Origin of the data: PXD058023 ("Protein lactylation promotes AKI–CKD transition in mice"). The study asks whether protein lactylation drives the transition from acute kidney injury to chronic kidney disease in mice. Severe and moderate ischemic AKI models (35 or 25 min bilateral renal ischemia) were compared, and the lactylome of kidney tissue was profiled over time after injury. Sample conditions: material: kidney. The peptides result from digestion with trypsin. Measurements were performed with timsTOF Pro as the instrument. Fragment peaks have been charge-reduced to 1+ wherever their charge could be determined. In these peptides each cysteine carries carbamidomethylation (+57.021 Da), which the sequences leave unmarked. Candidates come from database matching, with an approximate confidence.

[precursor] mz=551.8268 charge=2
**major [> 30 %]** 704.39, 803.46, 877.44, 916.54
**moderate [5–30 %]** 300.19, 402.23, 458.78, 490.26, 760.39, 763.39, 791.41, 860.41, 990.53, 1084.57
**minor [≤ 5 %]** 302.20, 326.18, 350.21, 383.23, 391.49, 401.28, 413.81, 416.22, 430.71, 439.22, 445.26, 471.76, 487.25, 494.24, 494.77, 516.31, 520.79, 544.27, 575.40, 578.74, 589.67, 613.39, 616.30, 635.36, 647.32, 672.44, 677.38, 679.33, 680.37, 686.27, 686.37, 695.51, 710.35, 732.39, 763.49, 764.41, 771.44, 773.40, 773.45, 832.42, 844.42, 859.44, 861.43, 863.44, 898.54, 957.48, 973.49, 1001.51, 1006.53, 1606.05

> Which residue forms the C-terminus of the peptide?
Arginine (R)

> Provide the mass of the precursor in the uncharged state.
M = (m/z − 1.00728) × 2 = 1101.639 Da.

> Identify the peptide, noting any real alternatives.
* SVIVK(hib)SVER (confidence 0.90)

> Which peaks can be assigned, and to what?
b3 (300.19), y6 2+ (402.23), y7 2+ (458.78), y4 (490.26), b5 (613.39), y5 (704.39), y6 (803.46), y7-H2O (898.54), y7 (916.54)